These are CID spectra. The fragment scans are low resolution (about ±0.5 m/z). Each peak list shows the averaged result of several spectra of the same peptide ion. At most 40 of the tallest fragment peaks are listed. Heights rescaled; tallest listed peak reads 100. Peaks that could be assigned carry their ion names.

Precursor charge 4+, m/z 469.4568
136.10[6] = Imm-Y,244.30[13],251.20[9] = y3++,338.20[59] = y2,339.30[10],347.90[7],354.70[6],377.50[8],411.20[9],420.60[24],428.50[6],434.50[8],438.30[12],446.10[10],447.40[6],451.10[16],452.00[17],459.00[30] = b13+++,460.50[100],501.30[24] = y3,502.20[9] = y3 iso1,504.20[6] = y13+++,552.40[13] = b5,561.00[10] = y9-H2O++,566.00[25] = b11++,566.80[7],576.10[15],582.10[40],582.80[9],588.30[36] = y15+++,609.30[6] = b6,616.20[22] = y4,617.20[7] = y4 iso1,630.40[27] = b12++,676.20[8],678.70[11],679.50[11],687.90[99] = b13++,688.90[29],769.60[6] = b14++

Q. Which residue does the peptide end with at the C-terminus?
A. Arginine, i.e. R.

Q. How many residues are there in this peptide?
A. 16 amino acid residues.

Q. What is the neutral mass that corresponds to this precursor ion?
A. 1873.798 Da. Working: subtract the proton mass 1.00728 from the m/z, then multiply by 4.

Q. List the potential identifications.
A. LDHEGGQQHGAEDYYR (prob. 99%)

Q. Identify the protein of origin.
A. Pyruvyl transferase 1 (pvg1, Q9UT27), residues 267 to 282.

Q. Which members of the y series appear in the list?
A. y2, y3, y4, y13 and y15.